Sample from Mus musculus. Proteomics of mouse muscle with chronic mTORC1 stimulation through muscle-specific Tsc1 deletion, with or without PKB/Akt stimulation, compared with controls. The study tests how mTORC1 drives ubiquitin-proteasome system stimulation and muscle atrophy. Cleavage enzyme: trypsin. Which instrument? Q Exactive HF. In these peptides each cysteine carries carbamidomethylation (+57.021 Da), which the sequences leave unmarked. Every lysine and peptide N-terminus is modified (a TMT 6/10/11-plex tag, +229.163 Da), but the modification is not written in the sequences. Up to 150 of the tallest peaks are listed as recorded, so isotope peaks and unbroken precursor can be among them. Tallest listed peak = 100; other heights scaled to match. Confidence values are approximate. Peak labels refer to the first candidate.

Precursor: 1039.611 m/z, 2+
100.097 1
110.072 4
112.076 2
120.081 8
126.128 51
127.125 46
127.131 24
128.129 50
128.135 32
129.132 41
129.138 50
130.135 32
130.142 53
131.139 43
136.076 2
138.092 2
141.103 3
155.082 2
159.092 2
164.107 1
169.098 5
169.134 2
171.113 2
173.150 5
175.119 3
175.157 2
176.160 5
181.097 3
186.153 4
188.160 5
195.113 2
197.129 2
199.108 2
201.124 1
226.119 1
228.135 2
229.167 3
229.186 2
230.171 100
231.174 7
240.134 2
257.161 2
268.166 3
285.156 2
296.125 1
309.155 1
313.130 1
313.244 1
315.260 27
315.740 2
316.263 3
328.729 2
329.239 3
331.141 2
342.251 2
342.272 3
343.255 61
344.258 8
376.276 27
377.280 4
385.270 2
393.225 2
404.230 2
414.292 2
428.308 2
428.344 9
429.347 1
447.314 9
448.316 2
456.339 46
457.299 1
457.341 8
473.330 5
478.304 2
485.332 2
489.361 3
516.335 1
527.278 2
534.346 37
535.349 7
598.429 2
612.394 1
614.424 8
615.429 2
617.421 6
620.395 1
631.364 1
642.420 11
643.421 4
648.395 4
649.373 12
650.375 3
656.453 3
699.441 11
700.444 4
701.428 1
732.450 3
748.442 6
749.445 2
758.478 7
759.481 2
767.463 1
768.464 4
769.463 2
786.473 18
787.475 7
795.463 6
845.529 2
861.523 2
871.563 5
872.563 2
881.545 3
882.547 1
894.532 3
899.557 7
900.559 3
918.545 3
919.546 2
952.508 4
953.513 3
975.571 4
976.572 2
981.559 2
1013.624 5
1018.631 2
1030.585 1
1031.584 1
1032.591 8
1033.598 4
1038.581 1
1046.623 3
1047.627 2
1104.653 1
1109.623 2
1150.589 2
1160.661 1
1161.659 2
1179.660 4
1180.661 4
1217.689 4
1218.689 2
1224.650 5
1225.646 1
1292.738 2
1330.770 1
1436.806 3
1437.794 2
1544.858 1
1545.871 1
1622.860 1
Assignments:
- y1+, 376.276
- y2+, 447.314
- y3+, 534.346
- y4+, 649.373
- y5+, 748.442
- y6+, 861.523
- y7+, 918.545
- y8+, 975.571
- y9+, 1032.591
- y10+, 1179.660
- y11+, 1292.738
- y13+, 1436.806
- b1+, 343.255
- b2+, 456.339
- b3+, 642.420
- b4+, 699.441
- b5+, 786.473
- b6+, 899.557
- b7+, 1046.623
- b9+, 1160.661
- b10+, 1217.689
- b11+, 1330.770
- b13+, 1544.858
- y3-H2O+, 516.335
- y4-H2O+, 631.364
- y10-H2O+, 1161.659
- b5-H2O+, 768.464
- b6-H2O+, 881.545
- a1+, 315.260
- a2+, 428.344
- a3+, 614.424
- a5+, 758.478
- a6+, 871.563
- a7+, 1018.631
- GL internal, 171.113
- SL internal, 201.124
- GGL internal, 228.135
- GGGL internal, 285.156
- WGS-H2O internal, 313.130
- WGS internal, 331.141
- F immonium, 120.081
- W immonium, 159.092
- tag ion, 230.171
- reporter ion, 126.128
- reporter ion, 127.125
- reporter ion, 127.131
- reporter ion, 128.129
- reporter ion, 128.135
- reporter ion, 129.132
- reporter ion, 129.138
- reporter ion, 130.135
- reporter ion, 130.142
- reporter ion, 131.139
- tag ion isotope, 231.174
- a1+ isotope, 316.263
- b1+ isotope, 344.258
- y1+ isotope, 377.280
- a2+ isotope, 429.347
- y2+ isotope, 448.316
- b2+ isotope, 457.341
- y3+ isotope, 535.349
- a3+ isotope, 615.429
- b3+ isotope, 643.421
- y4+ isotope, 650.375
- b4+ isotope, 700.444
- y5+ isotope, 749.445
- a5+ isotope, 759.481
- b5-H2O+ isotope, 769.463
- b5+ isotope, 787.475
- a6+ isotope, 872.563
- b6-H2O+ isotope, 882.547
- b6+ isotope, 900.559
- y7+ isotope, 919.546
- y8+ isotope, 976.572
- y9+ isotope, 1033.598
- b7+ isotope, 1047.627
- y10+ isotope, 1180.661
- b10+ isotope, 1218.689
- b13+ isotope, 1545.871
Top hit: LLWGSLFGGGLVDSAK
Reliability: high
PTMs: only the fixed ones
Explained intensity: 85%
Backbone bonds with an ion: 15 of 15
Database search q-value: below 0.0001
Protein match: Ryanodine receptor 1 (Ryr1, E9PZQ0)